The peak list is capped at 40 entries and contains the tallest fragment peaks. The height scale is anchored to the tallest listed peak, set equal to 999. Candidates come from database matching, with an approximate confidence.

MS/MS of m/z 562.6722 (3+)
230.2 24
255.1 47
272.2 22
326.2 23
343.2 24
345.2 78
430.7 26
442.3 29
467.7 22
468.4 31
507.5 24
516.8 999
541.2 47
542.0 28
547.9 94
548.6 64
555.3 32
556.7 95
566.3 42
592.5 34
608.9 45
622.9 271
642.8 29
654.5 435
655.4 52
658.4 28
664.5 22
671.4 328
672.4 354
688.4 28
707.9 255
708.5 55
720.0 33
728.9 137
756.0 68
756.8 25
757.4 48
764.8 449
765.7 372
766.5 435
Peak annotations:
y2: 272.2
y3: 343.2
y4: 442.3
y5: 555.3
y6: 654.5
y9^2+: 592.5
y11^2+: 671.4
b1: 345.2
b6^2+: 516.8
b7^2+: 566.3
b8^2+: 622.9
b9^2+: 672.4
b10^2+: 707.9
y2-NH3: 255.1
y3-NH3: 326.2
p-H2O^3+: 556.7
y6 isotope: 655.4
Candidate: [TMT6plex]-DGTK[TMT6plex]GDVLVAPR
How sure: 99%
Other contenders: n/a
Calculated monoisotopic mass: 1684.9878 Da
Mass error: +4.2 ppm
Matched intensity: 59%
Taxon: Mus musculus
Measured neutral mass: 1684.995 Da
Stretches of unproven order: G2-T3, K4-D6, P11-R12

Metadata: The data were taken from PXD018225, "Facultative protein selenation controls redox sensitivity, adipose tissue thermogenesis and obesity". The specimen is from Mus musculus. The peptides result from digestion with trypsin. Instrument: LTQ Orbitrap Velos, CID. Fragment m/z values are accurate only to about 0.5.